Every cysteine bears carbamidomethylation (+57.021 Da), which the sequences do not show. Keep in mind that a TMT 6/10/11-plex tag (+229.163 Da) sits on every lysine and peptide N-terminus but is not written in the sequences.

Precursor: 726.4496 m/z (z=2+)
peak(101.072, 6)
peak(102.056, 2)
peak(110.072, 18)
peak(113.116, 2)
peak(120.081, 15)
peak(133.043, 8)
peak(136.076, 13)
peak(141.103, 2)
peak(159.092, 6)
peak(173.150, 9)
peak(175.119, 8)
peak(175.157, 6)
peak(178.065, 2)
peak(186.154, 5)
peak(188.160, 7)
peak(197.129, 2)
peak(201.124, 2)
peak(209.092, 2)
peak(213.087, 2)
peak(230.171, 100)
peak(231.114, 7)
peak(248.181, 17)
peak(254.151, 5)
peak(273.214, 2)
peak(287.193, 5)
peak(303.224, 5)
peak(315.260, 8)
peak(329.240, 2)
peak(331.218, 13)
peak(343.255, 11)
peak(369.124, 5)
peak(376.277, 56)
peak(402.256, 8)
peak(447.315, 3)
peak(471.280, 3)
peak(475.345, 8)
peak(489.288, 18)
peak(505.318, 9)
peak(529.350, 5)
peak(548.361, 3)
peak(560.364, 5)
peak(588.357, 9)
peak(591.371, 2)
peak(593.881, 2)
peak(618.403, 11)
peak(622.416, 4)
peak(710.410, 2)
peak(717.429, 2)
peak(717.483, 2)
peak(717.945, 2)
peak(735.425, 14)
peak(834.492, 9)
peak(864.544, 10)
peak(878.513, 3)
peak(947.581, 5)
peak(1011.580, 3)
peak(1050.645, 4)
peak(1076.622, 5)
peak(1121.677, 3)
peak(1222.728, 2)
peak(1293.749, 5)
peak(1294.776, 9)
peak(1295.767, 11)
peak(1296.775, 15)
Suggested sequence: TASVFVLEK [confident]
Chemical formula: C62[13C]8H116N12[15N]2O18; Intensity explained: 55%; Bond coverage: 8 of 8; Protein match: THO complex subunit 3 (THOC3, A0A669EL06); Residues: 54-62; Protein's organism: Oreochromis niloticus; Order not shown by the fragments: none
Explained peaks:
peak(101.072, 6) [unknown]
peak(102.056, 2) [imm(E)]
peak(110.072, 18) [unknown]
peak(113.116, 2) [unknown]
peak(120.081, 15) [imm(F)]
peak(133.043, 8) [unknown]
peak(136.076, 13) [unknown]
peak(141.103, 2) [unknown]
peak(159.092, 6) [unknown]
peak(173.150, 9) [unknown]
peak(175.119, 8) [unknown]
peak(175.157, 6) [unknown]
peak(178.065, 2) [unknown]
peak(186.154, 5) [unknown]
peak(188.160, 7) [unknown]
peak(197.129, 2) [unknown]
peak(201.124, 2) [unknown]
peak(209.092, 2) [unknown]
peak(213.087, 2) [unknown]
peak(230.171, 100) [intact tag]
peak(231.114, 7) [unknown]
peak(248.181, 17) [unknown]
peak(254.151, 5) [unknown]
peak(273.214, 2) [unknown]
peak(287.193, 5) [unknown]
peak(303.224, 5) [a1+]
peak(315.260, 8) [unknown]
peak(329.240, 2) [unknown]
peak(331.218, 13) [b1+]
peak(343.255, 11) [unknown]
peak(369.124, 5) [unknown]
peak(376.277, 56) [y1+]
peak(402.256, 8) [b2+]
peak(447.315, 3) [unknown]
peak(471.280, 3) [b3-H2O+]
peak(475.345, 8) [unknown]
peak(489.288, 18) [b3+]
peak(505.318, 9) [y2+]
peak(529.350, 5) [unknown]
peak(548.361, 3) [unknown]
peak(560.364, 5) [a4+]
peak(588.357, 9) [b4+]
peak(591.371, 2) [unknown]
peak(593.881, 2) [unknown]
peak(618.403, 11) [y3+]
peak(622.416, 4) [unknown]
peak(710.410, 2) [unknown]
peak(717.429, 2) [unknown]
peak(717.483, 2) [unknown]
peak(717.945, 2) [unknown]
peak(735.425, 14) [b5+]
peak(834.492, 9) [b6+]
peak(864.544, 10) [y5+]
peak(878.513, 3) [unknown]
peak(947.581, 5) [b7+]
peak(1011.580, 3) [unknown]
peak(1050.645, 4) [y7+]
peak(1076.622, 5) [b8+]
peak(1121.677, 3) [y8+]
peak(1222.728, 2) [unknown]
peak(1293.749, 5) [unknown]
peak(1294.776, 9) [unknown]
peak(1295.767, 11) [unknown]
peak(1296.775, 15) [unknown]

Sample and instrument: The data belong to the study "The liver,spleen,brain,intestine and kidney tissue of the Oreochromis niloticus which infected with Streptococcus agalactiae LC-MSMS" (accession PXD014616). The sample comes from Oreochromis niloticus niloticus. Sample details: fraction: 5. Peptides were generated by digestion with trypsin. Instrument used: Q Exactive. Fragmentation used: HCD.